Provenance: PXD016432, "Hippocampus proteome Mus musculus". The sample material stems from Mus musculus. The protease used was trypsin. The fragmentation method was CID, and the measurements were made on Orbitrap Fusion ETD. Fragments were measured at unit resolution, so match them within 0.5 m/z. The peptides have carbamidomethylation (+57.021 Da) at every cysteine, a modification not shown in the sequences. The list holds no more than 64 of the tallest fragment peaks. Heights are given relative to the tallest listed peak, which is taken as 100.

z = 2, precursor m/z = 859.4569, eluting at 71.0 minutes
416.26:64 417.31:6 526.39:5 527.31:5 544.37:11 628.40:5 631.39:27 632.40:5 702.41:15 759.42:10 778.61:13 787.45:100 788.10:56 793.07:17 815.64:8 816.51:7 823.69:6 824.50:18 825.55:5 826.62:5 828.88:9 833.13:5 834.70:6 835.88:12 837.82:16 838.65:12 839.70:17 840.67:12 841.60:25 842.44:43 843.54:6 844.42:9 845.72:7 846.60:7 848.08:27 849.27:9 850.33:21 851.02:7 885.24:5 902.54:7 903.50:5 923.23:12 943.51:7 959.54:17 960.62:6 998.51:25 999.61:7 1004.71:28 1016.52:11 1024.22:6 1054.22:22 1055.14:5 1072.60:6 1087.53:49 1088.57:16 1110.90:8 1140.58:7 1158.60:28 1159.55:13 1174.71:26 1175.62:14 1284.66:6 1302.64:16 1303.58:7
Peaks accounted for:
416.26 → y4
544.37 → y5 +Q
631.39 → y6 +S
702.41 → y7 +A
902.54 → y9 +SL
959.54 → y10 +G
1072.60 → y11 +L
787.45 → y16(2+)
759.42 → b7
903.50 → b9 +GS
1016.52 → b10 +L
1087.53 → b11 +A
1174.71 → b12 +S
1302.64 → b13 +Q
526.39 → y5-H2O
778.61 → y16-H2O(2+)
628.40 → b6-H2O
998.51 → b10-H2O
1284.66 → b13-H2O
850.33 → precursor-H2O(2+)
417.31 → y4 13C
632.40 → y6 13C
960.62 → y10 13C
999.61 → b10-H2O 13C
1088.57 → b11 13C
1175.62 → b12 13C
1303.58 → b13 13C
Assignment: [+43.0058]-TPIGSFLGSLASQPATK (fairly high, 90%)
Elemental formula: C76H124N20O25
Monoisotopic mass: 1716.9046 Da
Precursor error: -3.1 ppm
Share of listed intensity explained: 50%
Cleavages seen: 9 of 16
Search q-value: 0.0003
Species: Mus musculus